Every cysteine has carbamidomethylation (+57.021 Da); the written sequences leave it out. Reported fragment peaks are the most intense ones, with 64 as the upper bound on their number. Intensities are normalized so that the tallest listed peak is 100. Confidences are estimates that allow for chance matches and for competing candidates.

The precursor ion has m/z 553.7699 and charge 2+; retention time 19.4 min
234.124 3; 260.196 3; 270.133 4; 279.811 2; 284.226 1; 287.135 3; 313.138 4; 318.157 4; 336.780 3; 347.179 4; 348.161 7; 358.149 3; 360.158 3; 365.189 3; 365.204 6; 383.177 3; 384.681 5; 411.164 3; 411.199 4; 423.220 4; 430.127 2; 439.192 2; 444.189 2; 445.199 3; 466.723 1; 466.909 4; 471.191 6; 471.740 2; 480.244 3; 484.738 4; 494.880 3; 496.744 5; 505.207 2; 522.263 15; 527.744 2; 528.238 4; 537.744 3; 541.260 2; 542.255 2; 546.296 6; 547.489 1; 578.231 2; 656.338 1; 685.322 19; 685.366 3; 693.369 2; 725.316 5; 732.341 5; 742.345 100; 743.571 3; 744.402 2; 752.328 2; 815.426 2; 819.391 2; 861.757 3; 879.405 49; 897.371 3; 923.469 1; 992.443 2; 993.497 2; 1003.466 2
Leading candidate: NLHGYFAER - very strong
PTMs: none; Monoisotopic mass: 1105.5305 Da; Error: -4.7 ppm; Share of listed intensity explained: 61%; Bonds covered: 6 of 8; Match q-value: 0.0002
Labelled peaks:
y2-NH3	287.14
b3-H2O	347.18
b3-NH3	348.16
int HGY	358.15
b3	365.19
int GYFA	439.19
y8++	496.74
y4	522.26
y5	685.32
y6-NH3	725.32
b6	732.34
y6	742.35
y7	879.41

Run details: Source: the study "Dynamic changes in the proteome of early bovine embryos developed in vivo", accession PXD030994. Organism: Bos taurus. Digested with trypsin. These spectra were measured on timsTOF Pro.